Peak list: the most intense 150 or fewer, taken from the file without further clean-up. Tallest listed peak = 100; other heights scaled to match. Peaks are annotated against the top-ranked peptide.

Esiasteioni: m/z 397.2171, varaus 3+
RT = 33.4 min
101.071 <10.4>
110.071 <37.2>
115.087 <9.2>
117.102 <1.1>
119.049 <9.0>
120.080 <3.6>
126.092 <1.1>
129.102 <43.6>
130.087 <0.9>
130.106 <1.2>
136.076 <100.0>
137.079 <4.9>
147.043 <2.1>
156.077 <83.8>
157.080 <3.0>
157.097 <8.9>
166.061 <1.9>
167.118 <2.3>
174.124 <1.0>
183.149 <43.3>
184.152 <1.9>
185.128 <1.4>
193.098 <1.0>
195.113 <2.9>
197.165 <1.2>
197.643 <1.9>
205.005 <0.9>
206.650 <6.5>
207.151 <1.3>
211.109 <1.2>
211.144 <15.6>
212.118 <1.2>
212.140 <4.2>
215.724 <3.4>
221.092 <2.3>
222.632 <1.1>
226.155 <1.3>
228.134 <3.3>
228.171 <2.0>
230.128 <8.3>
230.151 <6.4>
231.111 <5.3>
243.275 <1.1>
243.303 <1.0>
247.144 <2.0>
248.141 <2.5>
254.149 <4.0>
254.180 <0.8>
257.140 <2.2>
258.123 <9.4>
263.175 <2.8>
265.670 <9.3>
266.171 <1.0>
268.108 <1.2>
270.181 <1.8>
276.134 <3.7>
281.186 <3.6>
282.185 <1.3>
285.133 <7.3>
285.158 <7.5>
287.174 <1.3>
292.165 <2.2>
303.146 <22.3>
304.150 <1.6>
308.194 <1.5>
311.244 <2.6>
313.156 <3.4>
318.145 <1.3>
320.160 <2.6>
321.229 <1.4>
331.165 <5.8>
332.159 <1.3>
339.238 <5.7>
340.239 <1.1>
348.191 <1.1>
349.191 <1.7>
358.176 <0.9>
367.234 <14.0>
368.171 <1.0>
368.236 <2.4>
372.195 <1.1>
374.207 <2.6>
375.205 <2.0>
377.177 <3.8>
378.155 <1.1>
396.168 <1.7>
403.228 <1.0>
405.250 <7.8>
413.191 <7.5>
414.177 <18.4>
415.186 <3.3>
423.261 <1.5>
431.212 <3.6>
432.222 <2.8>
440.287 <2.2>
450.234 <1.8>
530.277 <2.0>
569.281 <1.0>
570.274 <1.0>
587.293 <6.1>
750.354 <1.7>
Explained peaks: 136.08 -> imm(Y), 156.08 -> y1, 129.10 -> GV-CO internal, 183.15 -> PI-CO internal, 110.07 -> imm(H), 303.15 -> y2, 414.18 -> y3-NH3, 211.14 -> PI internal, 101.07 -> imm(Q), 157.10 -> GV internal, 285.16 -> GVQ internal, 413.19 -> y3-H2O, 285.13 -> y2-H2O, 230.15 -> b2, 587.29 -> y5, 339.24 -> KPI internal, 137.08 -> imm(Y)+i, 212.14 -> b2-H2O, 276.13 -> QF internal, 120.08 -> imm(F), 431.21 -> y3, 228.13 -> VQ internal, 157.08 -> y1+i, 432.22 -> y7(2+), 374.21 -> PIY internal, 320.16 -> YGV internal, 248.14 -> QF-CO internal, 221.09 -> YG internal, 440.29 -> b4, 530.28 -> y4, 375.21 -> VQF internal, 184.15 -> PI-CO internal+i, 750.35 -> y6, 304.15 -> y2+i, 423.26 -> b4-NH3, 226.16 -> KP internal, 130.11 -> GV-CO internal+i, 340.24 -> KPI internal+i, 193.10 -> YG-CO internal, 570.27 -> y5-NH3
Possible peptides: {"TKPIYGVQFH": "98%"}
PTMs: none | Formula: C57H84N14O14 | Monoisotopic mass: 1188.6291 Da | Explained intensity: 74% | Backbone bonds with an ion: 8 of 9 | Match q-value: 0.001 | Protein match: GMP synthase [glutamine-hydrolyzing] subunit A (guaAA, Q58970) | Protein positions: 154-163 | Taxon: Methanocaldococcus jannaschii | Peptide ends: one end was not made by the enzyme | Stretches of unproven order: T1-K2

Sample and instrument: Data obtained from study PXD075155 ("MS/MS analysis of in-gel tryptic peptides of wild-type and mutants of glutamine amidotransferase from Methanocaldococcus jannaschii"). The sample comes from Methanocaldococcus jannaschii. The study asks which residues near Asn109 catalyse its conversion to a stable succinimide in Methanocaldococcus jannaschii glutamine amidotransferase (MjGATase). Wild-type and single and double point-mutant proteins were purified, digested in-gel with trypsin and analysed by LC-MS/MS. The goal was to measure the proportions of intact Asn109, succinimide and Asp/isoAsp forms. Conditions of this sample: material: purified recombinant glutamine amidotransferase, in-gel tryptic peptides; genotype: D110N substitution. The protease here was trypsin. The data come from Q Exactive HF.